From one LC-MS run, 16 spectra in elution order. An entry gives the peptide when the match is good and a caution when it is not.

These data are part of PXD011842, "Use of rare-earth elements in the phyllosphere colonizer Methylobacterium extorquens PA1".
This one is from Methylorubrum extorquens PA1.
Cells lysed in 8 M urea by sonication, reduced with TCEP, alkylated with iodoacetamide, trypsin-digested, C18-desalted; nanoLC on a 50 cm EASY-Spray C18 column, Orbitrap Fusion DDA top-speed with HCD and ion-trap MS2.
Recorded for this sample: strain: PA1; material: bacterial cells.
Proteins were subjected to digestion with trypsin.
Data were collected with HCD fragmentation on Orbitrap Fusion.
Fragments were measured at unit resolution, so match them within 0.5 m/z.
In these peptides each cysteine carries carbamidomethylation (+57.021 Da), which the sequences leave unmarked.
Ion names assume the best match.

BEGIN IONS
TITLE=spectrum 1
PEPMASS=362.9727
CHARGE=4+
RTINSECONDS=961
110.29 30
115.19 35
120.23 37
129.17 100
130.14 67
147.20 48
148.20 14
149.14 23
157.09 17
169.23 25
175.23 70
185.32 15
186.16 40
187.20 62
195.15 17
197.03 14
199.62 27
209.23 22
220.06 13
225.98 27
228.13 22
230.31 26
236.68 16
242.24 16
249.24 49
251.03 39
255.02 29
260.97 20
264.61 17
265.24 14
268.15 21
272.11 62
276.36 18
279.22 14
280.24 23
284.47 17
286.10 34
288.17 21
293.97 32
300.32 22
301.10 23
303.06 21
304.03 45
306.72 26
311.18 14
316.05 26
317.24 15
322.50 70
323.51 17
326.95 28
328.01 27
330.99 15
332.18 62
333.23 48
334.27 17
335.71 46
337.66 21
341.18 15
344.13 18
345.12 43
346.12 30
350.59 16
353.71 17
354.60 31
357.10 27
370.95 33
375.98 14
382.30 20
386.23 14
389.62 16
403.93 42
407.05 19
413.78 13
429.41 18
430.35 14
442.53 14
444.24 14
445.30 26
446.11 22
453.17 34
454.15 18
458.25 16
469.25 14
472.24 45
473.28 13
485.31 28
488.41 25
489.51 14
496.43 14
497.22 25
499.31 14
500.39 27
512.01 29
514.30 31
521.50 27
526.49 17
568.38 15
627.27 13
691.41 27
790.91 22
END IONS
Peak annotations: -
Interpretation: unassigned

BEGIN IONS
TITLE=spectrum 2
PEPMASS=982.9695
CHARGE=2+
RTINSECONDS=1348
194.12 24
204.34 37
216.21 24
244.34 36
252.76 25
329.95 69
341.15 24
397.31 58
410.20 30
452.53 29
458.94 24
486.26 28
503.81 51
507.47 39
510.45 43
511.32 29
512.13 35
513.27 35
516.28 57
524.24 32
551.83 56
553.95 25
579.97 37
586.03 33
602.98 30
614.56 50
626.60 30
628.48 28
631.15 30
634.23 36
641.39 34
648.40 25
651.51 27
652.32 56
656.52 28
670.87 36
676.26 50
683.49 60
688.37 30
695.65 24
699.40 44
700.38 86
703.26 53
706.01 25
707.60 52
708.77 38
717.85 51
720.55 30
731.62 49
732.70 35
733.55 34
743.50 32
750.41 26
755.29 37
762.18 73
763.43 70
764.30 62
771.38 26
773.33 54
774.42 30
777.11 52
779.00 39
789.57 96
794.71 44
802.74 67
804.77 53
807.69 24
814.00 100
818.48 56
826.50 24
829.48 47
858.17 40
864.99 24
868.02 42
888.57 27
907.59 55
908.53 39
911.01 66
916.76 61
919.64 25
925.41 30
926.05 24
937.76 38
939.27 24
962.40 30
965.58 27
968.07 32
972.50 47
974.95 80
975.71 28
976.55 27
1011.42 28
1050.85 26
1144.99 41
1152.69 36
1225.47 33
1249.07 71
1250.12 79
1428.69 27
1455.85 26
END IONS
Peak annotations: -
Interpretation: unidentified

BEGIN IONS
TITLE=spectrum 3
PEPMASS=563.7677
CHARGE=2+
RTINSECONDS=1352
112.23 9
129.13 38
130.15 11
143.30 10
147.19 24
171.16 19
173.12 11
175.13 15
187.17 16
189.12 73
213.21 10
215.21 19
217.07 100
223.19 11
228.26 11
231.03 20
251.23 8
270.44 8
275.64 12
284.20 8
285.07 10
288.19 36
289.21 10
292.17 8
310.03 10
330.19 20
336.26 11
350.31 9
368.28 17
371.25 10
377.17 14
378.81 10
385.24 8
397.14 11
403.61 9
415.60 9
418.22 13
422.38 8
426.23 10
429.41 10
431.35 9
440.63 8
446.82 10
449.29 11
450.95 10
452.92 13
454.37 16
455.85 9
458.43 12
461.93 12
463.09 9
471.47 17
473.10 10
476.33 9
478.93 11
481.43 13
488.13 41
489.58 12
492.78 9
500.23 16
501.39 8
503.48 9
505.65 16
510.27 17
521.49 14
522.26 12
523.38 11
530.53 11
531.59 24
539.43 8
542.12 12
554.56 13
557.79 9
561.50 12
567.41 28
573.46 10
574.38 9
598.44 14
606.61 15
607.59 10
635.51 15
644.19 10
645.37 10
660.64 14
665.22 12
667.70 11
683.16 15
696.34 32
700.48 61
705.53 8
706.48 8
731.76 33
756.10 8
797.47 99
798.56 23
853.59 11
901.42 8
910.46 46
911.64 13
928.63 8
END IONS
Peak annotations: y(1)-H2O+ = 129.13, y(1)+ = 147.19, a(2)+ = 189.12, b(2)+ = 217.07, y(2)-H2O+ = 292.17, b(3)+ = 330.19, y(5)+ = 696.34, y(6)+ = 797.47, y(6)+ 13C = 798.56, y(7)+ = 910.46, y(7)+ 13C = 911.64
Interpretation: SEITEEQYK 0.85

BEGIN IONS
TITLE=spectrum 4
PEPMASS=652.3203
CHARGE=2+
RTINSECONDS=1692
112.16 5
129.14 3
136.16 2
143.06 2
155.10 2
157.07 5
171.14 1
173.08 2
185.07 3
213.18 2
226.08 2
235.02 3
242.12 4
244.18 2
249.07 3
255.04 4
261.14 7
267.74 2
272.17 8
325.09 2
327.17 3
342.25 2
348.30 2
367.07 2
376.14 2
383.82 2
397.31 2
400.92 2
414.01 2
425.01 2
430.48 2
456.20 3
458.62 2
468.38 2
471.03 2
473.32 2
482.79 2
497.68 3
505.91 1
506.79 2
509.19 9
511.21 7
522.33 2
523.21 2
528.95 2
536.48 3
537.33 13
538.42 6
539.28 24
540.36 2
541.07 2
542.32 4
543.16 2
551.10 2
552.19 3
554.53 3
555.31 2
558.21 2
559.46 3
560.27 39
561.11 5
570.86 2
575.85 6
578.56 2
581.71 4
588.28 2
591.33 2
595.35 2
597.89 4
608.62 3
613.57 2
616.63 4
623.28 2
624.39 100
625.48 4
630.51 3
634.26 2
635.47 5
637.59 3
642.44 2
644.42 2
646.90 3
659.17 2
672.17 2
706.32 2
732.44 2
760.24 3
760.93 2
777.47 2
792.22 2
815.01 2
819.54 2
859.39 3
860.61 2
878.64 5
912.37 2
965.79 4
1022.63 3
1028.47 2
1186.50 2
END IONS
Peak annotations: y(1)-H2O+ = 129.14, a(2)+ = 157.07, b(2)+ = 185.07, y(2)+ = 261.14, b(6)-H2O+ = 509.19, y(11)++ = 560.27, y(6)+ = 706.32, y(7)-NH3+ = 760.24, y(7)+ = 777.47
Interpretation: AIPGSTAQAMDNK 0.99

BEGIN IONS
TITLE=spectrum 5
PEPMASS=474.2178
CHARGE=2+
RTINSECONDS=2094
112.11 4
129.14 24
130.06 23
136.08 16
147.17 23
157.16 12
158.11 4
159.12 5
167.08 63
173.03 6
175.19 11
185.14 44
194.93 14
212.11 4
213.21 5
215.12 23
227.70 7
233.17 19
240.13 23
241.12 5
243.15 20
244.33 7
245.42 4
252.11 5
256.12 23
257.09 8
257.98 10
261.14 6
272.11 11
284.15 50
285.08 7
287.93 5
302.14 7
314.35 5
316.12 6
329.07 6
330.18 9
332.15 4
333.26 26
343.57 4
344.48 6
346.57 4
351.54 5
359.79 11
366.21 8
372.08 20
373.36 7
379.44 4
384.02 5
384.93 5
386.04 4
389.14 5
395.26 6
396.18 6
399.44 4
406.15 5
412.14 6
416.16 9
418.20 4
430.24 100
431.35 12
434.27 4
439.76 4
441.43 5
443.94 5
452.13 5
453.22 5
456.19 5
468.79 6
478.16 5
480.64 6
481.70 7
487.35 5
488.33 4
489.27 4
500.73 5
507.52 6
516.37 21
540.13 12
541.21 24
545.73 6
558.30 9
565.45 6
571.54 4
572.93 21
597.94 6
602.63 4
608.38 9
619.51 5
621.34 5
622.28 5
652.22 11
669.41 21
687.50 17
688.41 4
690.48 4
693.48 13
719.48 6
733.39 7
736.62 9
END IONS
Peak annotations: y(1)-H2O+ = 129.14, y(1)+ = 147.17, W immonium = 159.12, a(2)+ = 233.17, b(2)-H2O+ = 243.15, b(2)+ = 261.14, y(2)+ = 333.26, b(3)-H2O+ = 372.08, y(3)+ = 430.24, y(3)+ 13C = 431.35, y(4)+ = 558.30, y(5)-H2O+ = 669.41, y(5)+ = 687.50, y(5)+ 13C = 688.41
Interpretation: EMEQPWK 0.90

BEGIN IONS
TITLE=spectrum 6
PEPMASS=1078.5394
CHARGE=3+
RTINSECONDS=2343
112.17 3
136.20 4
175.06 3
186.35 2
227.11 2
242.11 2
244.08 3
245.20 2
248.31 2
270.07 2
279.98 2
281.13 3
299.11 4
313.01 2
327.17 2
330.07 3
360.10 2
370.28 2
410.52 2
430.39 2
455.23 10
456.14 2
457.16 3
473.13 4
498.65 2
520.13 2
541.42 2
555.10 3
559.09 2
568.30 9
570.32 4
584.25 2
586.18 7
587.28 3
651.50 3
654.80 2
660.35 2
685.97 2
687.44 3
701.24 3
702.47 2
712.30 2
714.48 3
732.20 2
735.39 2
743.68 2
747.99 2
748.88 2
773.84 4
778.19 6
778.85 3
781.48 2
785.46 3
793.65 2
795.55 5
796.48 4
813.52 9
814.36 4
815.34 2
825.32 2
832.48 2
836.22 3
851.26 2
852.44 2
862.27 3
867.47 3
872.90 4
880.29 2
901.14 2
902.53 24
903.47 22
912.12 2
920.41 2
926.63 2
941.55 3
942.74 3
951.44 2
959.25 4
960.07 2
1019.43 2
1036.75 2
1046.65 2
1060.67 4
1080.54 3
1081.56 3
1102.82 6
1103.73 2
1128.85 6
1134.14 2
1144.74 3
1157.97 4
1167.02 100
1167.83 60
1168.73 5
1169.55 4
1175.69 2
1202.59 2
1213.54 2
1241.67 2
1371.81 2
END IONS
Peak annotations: -
Interpretation: no confident match

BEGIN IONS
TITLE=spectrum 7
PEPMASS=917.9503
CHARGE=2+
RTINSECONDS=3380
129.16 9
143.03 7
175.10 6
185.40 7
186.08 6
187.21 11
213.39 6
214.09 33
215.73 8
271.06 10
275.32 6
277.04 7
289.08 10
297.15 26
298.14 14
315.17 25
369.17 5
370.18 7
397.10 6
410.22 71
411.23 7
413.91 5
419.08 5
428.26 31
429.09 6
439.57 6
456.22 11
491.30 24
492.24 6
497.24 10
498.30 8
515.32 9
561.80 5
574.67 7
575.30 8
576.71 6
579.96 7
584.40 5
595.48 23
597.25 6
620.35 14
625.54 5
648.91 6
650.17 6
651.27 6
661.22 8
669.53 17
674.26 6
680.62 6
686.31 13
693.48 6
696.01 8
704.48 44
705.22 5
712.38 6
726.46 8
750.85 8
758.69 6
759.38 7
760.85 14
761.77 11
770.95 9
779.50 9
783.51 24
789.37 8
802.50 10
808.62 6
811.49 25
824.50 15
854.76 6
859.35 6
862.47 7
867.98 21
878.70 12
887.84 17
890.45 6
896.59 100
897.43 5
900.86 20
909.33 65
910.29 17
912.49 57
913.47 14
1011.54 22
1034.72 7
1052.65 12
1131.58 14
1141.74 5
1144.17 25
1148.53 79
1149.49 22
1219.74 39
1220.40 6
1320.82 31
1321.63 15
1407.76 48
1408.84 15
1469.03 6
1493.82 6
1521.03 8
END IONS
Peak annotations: -
Interpretation: unidentified

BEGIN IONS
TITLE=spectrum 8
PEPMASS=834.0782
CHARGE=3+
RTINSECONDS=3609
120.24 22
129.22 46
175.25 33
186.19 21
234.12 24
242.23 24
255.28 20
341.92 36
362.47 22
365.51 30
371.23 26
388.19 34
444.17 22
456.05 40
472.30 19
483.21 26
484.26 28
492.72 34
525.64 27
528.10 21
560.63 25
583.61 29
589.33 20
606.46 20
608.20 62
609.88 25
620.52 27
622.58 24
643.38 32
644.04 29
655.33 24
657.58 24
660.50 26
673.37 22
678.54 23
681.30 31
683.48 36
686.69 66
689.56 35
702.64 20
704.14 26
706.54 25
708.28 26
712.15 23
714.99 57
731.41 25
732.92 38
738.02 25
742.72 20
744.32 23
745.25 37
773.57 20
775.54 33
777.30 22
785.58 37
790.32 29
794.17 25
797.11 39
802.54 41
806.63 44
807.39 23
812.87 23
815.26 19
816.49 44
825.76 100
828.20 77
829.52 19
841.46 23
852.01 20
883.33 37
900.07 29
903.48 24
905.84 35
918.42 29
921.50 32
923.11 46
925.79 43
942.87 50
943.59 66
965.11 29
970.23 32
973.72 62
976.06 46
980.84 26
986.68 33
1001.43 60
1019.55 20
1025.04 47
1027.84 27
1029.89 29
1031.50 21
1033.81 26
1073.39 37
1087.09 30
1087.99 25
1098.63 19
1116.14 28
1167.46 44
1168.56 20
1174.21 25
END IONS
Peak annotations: -
Interpretation: no confident match

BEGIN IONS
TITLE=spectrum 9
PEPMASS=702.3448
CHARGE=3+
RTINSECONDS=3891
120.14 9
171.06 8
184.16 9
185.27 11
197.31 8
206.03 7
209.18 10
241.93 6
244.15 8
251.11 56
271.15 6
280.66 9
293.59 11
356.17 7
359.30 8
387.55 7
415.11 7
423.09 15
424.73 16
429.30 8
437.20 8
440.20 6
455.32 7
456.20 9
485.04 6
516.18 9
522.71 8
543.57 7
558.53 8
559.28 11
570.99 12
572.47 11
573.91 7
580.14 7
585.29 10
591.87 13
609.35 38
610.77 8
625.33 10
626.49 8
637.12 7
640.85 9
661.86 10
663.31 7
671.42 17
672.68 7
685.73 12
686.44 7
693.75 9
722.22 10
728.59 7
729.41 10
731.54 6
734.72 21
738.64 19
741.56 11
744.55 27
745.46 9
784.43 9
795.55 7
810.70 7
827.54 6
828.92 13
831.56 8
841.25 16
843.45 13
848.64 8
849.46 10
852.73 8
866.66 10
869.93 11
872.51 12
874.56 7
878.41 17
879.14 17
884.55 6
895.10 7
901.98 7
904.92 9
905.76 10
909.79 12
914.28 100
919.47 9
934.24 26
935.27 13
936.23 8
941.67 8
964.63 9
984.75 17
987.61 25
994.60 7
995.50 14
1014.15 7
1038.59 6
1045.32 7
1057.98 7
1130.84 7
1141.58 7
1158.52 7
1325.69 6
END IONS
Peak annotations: F immonium = 120.14, a(2)+ = 251.11, y(3)+ = 423.09, b(10)++ = 570.99, y(5)+ = 609.35, b(6)+ = 637.12, y(7)-NH3+ = 849.46, y(7)+ = 866.66, y(15)++ = 878.41, y(16)++ = 914.28, y(17)++ = 987.61
Interpretation: MFAGTEREFAVQESVFTR 0.90

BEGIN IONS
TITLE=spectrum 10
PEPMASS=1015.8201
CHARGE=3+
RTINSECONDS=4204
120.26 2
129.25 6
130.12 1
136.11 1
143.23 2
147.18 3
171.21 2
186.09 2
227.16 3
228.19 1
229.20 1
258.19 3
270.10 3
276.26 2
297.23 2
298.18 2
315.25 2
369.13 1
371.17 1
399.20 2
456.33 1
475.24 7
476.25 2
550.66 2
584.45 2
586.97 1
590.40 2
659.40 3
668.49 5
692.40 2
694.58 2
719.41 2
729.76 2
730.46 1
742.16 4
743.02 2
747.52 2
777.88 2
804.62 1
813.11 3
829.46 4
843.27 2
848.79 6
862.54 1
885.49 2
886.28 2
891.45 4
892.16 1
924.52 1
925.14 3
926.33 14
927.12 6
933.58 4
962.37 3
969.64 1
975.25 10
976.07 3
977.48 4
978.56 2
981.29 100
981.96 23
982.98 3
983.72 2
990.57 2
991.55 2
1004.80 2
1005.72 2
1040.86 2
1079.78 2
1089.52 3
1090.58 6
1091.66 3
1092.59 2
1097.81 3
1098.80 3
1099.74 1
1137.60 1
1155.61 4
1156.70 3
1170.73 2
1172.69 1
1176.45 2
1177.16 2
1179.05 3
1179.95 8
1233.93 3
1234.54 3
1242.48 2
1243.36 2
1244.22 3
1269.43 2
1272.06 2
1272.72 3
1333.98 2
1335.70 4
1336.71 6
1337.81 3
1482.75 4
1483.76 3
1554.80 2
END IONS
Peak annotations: -
Interpretation: not identified

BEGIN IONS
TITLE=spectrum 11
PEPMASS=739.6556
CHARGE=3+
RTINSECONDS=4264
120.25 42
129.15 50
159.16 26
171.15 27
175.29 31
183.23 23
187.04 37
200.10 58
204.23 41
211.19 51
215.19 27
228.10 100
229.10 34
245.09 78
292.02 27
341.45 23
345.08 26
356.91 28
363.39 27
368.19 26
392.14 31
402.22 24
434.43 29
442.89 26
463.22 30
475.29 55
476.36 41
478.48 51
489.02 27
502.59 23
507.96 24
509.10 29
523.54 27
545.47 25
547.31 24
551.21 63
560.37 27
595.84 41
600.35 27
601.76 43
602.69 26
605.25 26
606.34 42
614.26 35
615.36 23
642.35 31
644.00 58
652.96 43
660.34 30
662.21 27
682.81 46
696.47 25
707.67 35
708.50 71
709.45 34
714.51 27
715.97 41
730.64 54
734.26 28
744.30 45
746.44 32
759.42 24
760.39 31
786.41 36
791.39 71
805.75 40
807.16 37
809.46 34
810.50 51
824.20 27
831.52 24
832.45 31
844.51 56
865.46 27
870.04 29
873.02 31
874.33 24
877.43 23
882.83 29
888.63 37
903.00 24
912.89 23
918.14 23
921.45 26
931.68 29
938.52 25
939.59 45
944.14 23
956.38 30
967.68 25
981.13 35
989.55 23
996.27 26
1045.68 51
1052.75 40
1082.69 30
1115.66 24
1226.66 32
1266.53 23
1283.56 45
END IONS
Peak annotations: -
Interpretation: no confident match

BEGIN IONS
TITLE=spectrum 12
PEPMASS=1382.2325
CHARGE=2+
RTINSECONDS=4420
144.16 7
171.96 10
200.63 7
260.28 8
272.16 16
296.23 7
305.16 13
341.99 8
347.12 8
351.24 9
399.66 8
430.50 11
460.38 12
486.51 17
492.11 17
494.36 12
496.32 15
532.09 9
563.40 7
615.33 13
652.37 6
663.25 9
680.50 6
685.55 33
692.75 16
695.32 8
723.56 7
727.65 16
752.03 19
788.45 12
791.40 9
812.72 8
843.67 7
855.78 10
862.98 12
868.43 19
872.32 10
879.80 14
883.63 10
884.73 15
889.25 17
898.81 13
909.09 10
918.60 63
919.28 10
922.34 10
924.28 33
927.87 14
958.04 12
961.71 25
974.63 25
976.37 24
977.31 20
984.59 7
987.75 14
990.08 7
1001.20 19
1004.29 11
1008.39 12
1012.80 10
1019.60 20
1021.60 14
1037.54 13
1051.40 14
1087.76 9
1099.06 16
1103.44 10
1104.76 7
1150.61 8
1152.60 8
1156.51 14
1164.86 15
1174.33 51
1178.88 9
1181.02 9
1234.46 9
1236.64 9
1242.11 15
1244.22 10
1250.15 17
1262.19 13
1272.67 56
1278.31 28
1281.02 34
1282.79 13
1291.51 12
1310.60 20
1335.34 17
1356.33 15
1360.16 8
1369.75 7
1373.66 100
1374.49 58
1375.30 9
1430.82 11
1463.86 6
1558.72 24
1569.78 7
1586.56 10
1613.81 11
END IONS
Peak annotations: -
Interpretation: no confident match

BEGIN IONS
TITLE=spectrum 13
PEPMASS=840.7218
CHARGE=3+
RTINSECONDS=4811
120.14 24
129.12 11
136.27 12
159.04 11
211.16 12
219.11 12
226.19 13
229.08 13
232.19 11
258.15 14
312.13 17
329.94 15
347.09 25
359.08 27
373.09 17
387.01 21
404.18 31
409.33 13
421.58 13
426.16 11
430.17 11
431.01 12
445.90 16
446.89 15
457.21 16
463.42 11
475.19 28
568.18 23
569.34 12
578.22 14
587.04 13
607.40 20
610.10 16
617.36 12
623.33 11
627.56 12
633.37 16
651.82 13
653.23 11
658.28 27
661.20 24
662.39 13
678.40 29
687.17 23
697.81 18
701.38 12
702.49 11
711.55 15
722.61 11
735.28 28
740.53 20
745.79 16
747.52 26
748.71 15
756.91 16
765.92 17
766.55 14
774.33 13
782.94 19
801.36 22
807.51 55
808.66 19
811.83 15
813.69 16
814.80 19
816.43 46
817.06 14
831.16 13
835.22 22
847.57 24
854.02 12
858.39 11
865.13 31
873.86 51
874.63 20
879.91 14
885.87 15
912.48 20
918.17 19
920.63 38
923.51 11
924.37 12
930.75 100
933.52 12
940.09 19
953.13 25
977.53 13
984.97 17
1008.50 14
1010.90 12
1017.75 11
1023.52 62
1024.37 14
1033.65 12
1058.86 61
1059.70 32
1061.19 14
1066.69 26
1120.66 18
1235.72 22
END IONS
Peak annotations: -
Interpretation: unassigned

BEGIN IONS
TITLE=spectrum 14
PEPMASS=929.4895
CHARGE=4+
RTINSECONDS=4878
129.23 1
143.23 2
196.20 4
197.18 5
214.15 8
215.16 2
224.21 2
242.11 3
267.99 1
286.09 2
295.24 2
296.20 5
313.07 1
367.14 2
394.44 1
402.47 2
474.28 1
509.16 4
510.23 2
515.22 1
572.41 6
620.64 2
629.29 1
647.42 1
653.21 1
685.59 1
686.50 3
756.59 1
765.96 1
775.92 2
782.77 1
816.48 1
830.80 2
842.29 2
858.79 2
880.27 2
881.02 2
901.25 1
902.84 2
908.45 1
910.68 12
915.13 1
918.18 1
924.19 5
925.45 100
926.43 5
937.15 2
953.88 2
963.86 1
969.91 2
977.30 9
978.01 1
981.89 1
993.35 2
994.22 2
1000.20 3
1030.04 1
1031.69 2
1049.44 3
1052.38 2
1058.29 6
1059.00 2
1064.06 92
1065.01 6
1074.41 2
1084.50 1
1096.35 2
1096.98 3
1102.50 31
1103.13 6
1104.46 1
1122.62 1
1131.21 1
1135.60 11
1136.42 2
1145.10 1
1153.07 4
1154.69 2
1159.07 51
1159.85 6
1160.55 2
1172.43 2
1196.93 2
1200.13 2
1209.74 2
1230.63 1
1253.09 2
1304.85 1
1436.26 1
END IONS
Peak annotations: a(2)+ = 214.15, b(2)+ = 242.11, y(2)-NH3+ = 286.09, b(3)-NH3+ = 296.20, b(5)-H2O+ = 509.16, b(5)-H2O+ 13C = 510.23, y(5)+ = 572.41, y(16)++ = 880.27, y(27)+++ = 977.30, y(32)+++ = 1159.07, y(22)++ = 1172.43
Interpretation: QIAVDPYAENRDTGSLILIDRETTDTAALGLVQR 0.99

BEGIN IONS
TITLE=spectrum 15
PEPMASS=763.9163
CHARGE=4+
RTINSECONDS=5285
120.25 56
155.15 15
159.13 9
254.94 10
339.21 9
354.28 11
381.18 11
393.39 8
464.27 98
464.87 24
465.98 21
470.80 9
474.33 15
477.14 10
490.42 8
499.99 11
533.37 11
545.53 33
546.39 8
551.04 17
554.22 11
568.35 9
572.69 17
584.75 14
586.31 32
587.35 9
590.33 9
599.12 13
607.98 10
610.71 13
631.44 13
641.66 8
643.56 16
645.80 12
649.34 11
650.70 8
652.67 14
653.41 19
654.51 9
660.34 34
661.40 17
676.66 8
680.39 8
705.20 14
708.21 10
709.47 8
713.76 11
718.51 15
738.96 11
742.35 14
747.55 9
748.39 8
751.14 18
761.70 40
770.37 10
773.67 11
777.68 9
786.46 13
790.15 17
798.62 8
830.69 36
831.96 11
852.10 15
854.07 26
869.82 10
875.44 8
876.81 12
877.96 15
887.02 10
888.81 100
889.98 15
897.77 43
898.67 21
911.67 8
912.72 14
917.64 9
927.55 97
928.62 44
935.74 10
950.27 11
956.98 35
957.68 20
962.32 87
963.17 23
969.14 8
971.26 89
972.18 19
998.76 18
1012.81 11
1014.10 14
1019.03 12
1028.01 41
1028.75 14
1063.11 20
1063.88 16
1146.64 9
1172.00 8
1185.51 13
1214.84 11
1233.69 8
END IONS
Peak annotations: F immonium = 120.25, y(4)+ = 474.33, y(5)+ = 545.53, y(5)+ 13C = 546.39, b(10)++ = 572.69, a(6)+ = 641.66, y(6)+ = 660.34, y(6)+ 13C = 661.40, b(12)++ = 676.66, b(13)++ = 705.20, b(14)++ = 761.70, y(7)+ = 773.67, b(15)++ = 790.15, y(8)+ = 830.69, b(16)++ = 854.07, b(17)-H2O++ or y(26)-H2O+++ = 888.81, b(17)++ = 897.77, b(8)+ = 917.64, y(9)+ = 927.55, y(9)+ 13C = 928.62, b(18)-H2O++ = 962.32, b(18)++ = 971.26, y(10)+ = 998.76, b(9)-H2O+ = 1012.81, b(19)++ = 1028.01, b(11)+ = 1214.84
Interpretation: VRDGQLTFILAHGIGQSFIAPGIDAAEVR at M+1 0.90

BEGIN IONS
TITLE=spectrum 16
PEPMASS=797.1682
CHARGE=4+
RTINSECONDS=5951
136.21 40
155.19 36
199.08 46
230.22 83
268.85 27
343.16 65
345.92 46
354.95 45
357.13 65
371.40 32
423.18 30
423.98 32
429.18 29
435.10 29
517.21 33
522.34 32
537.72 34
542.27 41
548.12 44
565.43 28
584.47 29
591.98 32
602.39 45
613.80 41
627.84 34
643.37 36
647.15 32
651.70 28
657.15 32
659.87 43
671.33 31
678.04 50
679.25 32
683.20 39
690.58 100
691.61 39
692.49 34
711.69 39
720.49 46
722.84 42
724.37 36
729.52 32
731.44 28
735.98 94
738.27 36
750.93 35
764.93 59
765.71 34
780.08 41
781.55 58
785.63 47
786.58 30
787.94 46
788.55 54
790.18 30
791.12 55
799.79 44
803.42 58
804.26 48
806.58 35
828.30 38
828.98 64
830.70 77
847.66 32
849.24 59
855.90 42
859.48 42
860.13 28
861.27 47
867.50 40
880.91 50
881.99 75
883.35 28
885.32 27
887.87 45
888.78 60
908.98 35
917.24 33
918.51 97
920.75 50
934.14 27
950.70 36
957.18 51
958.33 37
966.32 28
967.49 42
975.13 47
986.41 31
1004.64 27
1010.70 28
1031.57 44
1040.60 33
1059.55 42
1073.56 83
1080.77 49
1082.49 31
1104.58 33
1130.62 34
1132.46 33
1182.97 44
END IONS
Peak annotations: -
Interpretation: no peptide assigned